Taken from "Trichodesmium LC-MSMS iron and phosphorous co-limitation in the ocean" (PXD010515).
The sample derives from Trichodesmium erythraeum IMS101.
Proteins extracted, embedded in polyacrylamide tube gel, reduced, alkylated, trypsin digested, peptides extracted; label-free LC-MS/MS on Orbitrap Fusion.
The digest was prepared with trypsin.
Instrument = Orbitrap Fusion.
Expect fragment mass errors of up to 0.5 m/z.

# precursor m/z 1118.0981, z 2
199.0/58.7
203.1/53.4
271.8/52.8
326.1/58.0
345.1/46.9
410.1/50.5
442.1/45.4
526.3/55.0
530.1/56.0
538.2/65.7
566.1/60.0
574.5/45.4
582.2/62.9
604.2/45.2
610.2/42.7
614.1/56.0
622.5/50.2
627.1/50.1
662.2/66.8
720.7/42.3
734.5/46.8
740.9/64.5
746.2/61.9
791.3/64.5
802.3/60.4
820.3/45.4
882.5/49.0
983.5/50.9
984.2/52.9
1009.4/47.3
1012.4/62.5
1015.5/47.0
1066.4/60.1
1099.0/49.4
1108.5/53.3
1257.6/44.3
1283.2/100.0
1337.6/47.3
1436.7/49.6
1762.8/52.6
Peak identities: 582.2 y5; 1009.4 y9; 1108.5 y10; 1337.6 y12; 1436.7 y13; 203.1 b2
Proposed peptide: TTGLTPEVVTQVNSLLSQGYK 75%; alternatively none of these 25%
Observed mass: 2234.182 Da